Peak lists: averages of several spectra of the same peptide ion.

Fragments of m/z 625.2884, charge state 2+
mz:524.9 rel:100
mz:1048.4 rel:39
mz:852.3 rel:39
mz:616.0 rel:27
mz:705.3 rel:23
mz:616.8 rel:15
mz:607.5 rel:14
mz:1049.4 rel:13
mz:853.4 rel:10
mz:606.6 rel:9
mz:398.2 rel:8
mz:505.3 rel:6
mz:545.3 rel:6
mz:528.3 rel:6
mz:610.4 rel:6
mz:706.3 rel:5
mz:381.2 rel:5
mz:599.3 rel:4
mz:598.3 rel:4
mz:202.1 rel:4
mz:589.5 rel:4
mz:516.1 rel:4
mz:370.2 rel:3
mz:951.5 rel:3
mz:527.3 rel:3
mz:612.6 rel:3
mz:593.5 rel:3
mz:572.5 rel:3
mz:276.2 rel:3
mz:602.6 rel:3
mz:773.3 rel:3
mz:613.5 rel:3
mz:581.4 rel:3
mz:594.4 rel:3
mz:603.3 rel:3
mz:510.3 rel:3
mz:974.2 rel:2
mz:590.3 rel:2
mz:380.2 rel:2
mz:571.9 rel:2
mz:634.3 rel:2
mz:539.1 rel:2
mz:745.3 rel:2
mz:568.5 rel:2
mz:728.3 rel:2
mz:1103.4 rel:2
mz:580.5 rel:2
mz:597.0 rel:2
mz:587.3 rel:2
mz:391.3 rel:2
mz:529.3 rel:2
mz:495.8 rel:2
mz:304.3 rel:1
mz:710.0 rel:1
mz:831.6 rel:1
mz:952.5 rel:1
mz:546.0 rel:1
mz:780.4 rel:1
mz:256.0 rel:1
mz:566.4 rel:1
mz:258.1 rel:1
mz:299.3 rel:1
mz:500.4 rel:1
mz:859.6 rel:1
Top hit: SNPVFAENDEK, probability 0.99
Modifications: none
Residues whose order the peaks leave open: S1-N2, N8-D9, E10-K11
Labelled peaks:
mz,ion
276.2,y2
505.3,y4
634.3,y5
705.3,y6
852.3,y7
951.5,y8
1048.4,y9
524.9,y9^2
202.1,b2
398.2,b4
545.3,b5
745.3,b7
380.2,b4-H2O
381.2,b4-NH3
527.3,b5-H2O
528.3,b5-NH3
598.3,b6-H2O
599.3,b6-NH3
370.2,a4
529.3,b5-NH3 13C
706.3,y6 13C
853.4,y7 13C
952.5,y8 13C
1049.4,y9 13C

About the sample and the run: Taxonomy: Schizosaccharomyces pombe. Fragmented by CID. Fragment masses are of low resolution, good to about 0.5 m/z.